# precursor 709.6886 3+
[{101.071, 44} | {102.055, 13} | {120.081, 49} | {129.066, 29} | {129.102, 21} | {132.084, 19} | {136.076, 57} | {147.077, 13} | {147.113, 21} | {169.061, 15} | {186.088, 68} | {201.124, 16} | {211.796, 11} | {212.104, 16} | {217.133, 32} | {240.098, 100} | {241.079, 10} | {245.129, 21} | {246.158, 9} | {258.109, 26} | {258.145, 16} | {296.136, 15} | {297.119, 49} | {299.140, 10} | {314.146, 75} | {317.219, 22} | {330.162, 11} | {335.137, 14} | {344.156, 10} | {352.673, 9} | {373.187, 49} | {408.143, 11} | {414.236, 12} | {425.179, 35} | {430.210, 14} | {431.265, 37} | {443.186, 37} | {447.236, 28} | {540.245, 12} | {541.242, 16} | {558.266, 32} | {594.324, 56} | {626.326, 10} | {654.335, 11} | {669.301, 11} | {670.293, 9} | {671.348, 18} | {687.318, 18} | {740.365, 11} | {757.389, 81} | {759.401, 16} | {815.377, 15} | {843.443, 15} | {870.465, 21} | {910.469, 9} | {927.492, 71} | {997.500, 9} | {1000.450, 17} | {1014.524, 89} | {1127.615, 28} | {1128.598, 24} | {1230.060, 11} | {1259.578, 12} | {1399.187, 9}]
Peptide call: EQGQPFQGQLSGLYYNGLK
Probability: 0.99
Modifications: none | Elemental formula: C96H143N25O30 | Theoretical neutral mass: 2126.0433 Da | Precursor mass error: +0.3 ppm | Explained intensity: 80% | Bond coverage: 14 of 18 | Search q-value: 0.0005
Labelled peaks: imm. Q = 101.071 | a1 = 102.055 | imm. F = 120.081 | y1-18 = 129.102 | imm. Y = 136.076 | y1 = 147.113 | int(QG) = 186.088 | int(LS) = 201.124 | int(PF-28) = 217.133 | b2-18 = 240.098 | b2-17 = 241.079 | int(PF) = 245.129 | b2 = 258.109 | int(LSG) = 258.145 | b3-18 = 297.119 | int(QGQ) = 314.146 | y3 = 317.219 | int(YNG) = 335.137 | int(QPF) = 373.187 | y4-17 = 414.236 | b4-18 = 425.179 | int(GQPF) = 430.210 | y4 = 431.265 | b4 = 443.186 | b5 = 540.245 | int(PFQGQ) = 558.266 | y5 = 594.324 | b6-18 = 669.301 | b6-17 = 670.293 | int(PFQGQL) = 671.348 | b6 = 687.318 | y6-17 = 740.365 | y6 = 757.389 | b7 = 815.377 | y7 = 870.465 | y8-17 = 910.469 | y8 = 927.492 | y9-17 = 997.500 | b9 = 1000.450 | y9 = 1014.524 | y10 = 1127.615

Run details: Organisms in this study: Mus musculus and Rattus norvegicus. The digest was prepared with trypsin.